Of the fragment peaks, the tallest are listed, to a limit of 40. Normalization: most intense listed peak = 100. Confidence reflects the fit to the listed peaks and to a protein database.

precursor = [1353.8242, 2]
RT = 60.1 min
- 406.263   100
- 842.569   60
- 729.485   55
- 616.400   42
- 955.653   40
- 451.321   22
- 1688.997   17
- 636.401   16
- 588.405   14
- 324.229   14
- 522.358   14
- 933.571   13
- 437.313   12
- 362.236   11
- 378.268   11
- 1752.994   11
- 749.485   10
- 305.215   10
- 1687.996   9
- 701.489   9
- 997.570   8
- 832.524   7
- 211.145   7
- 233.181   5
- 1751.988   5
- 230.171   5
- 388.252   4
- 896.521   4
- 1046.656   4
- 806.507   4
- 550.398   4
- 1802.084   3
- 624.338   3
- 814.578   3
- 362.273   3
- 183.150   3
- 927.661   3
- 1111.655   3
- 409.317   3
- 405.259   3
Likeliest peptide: [TMTpro]-TPIIIIPAATTSLITM[Oxidation]LNAK[TMTpro]
Reliability: 99%
Alternative assignments: none close
Modifications: a TMTpro tag on the N-terminus, oxidation on M16 and a TMTpro tag on K20
Molecular formula: C111[13C]14H218N24[15N]4O34S
Bond coverage: 11 of 19
Protein match: Parafibromin (CDC73, Q6P1J9)
Location: 359-378
Measured neutral mass: 2705.634 Da
Identified fragments: int(PI-CO) = 183.150; int(PI) = 211.145; intact tag = 305.215; int(PII) = 324.229; a1 = 378.268; b1 = 406.263; int(PIII) = 437.313; y1 = 451.321; y2 = 522.358; int(PIIII) = 550.398; a3 = 588.405; b3 = 616.400; y3 = 636.401; a4 = 701.489; b4 = 729.485; y4 = 749.485; a5 = 814.578; y5-CH4SO = 832.524; b5 = 842.569; y5 = 896.521; a6 = 927.661; y6-CH4SO = 933.571; b6 = 955.653; y6 = 997.570; y7-CH4SO = 1046.656; y14-CH4SO = 1687.996; y14-CH4SO isotope = 1688.997; y14 = 1751.988; y14 isotope = 1752.994

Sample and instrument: Sample from Homo sapiens. The sample: material: cells; health: childhood B cell precursor acute lymphoblastic leukemia; extract: soluble protein after heat treatment; fraction: 56. The proteins underwent trypsin digestion. For these measurements the instrument was Q Exactive HF and fragmentation was done by HCD.